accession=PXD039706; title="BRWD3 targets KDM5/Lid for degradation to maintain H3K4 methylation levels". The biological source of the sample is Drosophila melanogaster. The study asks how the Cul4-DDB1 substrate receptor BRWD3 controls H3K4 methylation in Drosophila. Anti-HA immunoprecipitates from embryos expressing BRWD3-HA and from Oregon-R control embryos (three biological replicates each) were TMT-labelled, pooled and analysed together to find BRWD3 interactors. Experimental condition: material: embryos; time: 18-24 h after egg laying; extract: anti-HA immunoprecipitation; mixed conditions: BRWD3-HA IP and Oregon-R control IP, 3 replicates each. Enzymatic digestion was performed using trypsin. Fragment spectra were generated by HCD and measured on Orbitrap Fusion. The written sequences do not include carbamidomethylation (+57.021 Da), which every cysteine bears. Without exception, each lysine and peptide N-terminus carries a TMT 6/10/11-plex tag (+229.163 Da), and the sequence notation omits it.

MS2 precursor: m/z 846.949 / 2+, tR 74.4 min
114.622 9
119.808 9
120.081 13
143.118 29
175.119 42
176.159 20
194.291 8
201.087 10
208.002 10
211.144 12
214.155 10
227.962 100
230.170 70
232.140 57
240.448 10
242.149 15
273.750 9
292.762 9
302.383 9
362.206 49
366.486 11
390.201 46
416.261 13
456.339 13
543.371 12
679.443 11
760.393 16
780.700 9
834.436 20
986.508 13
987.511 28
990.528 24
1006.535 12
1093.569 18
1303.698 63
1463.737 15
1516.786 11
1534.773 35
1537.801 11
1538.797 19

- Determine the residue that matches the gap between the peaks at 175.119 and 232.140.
  Gap: 57.021 | Match: glycine (G) | Residue mass: 57.021

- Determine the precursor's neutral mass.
  1691.883 Da, where the mass equals 2 times (m/z − 1.00728).

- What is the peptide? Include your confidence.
  #1 CPISFVGVVTGDGR: 99%

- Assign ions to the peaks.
  immonium F: 120.081
y1: 175.119
int. PI: 211.144
whole tag: 230.170
y2: 232.140
a1: 362.206
b1: 390.201
y8: 760.393
b5: 834.436
b7: 990.528
y10: 1006.535
y11: 1093.569
y13: 1303.698